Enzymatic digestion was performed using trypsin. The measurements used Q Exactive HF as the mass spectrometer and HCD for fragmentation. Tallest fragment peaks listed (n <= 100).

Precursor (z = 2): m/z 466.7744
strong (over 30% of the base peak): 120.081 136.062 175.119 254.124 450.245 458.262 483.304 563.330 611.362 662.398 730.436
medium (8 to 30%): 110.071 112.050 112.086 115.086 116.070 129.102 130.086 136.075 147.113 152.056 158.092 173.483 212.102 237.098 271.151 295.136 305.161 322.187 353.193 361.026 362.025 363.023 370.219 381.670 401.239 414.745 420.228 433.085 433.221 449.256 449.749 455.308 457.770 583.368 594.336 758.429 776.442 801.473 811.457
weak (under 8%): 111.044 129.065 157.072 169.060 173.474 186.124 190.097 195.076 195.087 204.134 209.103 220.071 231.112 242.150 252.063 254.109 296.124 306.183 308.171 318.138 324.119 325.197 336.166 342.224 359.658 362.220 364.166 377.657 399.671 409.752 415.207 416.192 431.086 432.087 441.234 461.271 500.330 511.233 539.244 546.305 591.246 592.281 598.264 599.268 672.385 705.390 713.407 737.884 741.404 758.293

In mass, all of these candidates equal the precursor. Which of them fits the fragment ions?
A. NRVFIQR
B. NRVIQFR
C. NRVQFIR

B, NRVIQFR. Matched b and y ions by option: 7 for A, 12 for B and 7 for C.

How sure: near certain, 99%
Peak assignments: 175.119 [y1]; 322.187 [y2]; 450.245 [y3]; 563.330 [y4]; 662.398 [y5]; 409.752 [y6²⁺]; 271.151 [b2]; 370.219 [b3]; 483.304 [b4]; 611.362 [b5]; 306.183 [b5²⁺]; 758.429 [b6]; 158.092 [y1-NH3]; 305.161 [y2-NH3]; 433.221 [y3-NH3]; 546.305 [y4-NH3]; 801.473 [y6-NH3]; 401.239 [y6-NH3²⁺]; 254.124 [b2-NH3]; 353.193 [b3-NH3]; 594.336 [b5-NH3]; 741.404 [b6-NH3]; 342.224 [a3]; 455.308 [a4]; 583.368 [a5]; 730.436 [a6]; 457.770 [parent-H2O²⁺]; 458.262 [parent-NH3²⁺]; 242.150 [IQ internal]; 112.086 [imm(R-NH3)]; 120.081 [imm(F)]